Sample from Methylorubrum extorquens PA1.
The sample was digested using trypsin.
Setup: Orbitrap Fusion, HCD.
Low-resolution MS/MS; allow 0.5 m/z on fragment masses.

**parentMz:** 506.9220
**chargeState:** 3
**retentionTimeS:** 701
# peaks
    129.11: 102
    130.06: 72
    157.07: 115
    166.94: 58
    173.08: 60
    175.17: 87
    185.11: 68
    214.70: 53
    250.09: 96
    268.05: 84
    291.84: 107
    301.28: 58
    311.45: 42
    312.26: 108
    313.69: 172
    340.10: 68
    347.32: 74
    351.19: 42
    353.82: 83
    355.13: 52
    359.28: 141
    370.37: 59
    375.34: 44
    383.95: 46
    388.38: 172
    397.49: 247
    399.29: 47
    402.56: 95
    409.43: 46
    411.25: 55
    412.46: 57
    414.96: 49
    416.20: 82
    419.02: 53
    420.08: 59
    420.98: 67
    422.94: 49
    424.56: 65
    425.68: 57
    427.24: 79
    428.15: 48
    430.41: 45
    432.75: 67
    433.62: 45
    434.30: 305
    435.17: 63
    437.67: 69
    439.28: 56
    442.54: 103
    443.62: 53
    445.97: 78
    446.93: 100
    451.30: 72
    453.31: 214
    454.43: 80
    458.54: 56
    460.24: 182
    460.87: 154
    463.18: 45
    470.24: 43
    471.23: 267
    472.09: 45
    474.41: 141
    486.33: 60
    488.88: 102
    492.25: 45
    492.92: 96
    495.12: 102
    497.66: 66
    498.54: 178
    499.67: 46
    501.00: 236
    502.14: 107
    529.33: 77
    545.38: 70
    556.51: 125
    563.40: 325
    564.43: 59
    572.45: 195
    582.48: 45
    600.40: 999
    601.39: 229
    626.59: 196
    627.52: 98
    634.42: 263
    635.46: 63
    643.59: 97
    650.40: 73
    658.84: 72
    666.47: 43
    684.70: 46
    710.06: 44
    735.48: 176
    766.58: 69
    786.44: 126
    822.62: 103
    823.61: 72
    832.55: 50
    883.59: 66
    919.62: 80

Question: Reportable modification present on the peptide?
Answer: No.

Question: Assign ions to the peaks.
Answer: y1 +R = 175.17 | y3 +TA = 347.32 | y4 +S = 434.30 | y5 +E = 563.40 | y6 +A = 634.42 | y7 +T = 735.48 | y8 +S = 822.62 | y9 +P = 919.62 | y9++ = 460.24 | b4 = 370.37 | b5 +T = 471.23 | b6 +E = 600.40 | y5-H2O = 545.38 | b5-H2O = 453.31 | a1 = 129.11 | prec-H2O+++ = 501.00 | y4 isotope = 435.17 | b5-H2O isotope = 454.43 | b5 isotope = 472.09 | y5 isotope = 564.43 | b6 isotope = 601.39 | y6 isotope = 635.46

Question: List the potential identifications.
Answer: RAAATEPSTAESTAR - almost certain, 99%

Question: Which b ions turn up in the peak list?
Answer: b4, b5 and b6.

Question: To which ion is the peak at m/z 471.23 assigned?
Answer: The peak at m/z 471.23 belongs to b5, i.e. the first 5 residues (RAAAT), charge 1+.